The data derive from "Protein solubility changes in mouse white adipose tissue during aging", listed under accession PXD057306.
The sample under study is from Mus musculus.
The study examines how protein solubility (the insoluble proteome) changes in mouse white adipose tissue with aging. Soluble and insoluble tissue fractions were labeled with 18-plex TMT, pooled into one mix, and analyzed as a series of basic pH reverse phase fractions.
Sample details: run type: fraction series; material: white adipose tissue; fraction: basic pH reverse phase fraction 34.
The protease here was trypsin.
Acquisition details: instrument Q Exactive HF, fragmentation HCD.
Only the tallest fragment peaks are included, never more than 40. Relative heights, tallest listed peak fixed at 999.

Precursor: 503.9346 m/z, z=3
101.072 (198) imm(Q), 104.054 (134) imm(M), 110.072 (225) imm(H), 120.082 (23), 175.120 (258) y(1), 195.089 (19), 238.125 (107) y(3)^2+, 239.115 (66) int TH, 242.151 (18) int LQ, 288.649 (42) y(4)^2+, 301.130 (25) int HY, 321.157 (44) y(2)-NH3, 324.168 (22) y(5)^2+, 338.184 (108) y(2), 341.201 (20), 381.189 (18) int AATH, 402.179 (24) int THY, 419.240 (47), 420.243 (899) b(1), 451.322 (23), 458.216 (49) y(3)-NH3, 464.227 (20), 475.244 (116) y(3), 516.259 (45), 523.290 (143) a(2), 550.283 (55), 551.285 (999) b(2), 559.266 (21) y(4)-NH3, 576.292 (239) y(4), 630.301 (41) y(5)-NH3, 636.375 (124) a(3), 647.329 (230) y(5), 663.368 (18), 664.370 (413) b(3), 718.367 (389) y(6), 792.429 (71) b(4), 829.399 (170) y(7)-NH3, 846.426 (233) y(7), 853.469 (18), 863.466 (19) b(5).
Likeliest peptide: [TMTpro]-DMLQAATHYR
P(correct): 99%
Formula: C59[13C]7H105N17[15N]2O19S; Intensity explained: 95%; Bonds covered: 9 of 9; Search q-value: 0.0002; Protein: Nuclear pore complex protein Nup133 (Nup133, Q8R0G9); Protein positions: 733-742; Species: Mus musculus; Stretches of unproven order: none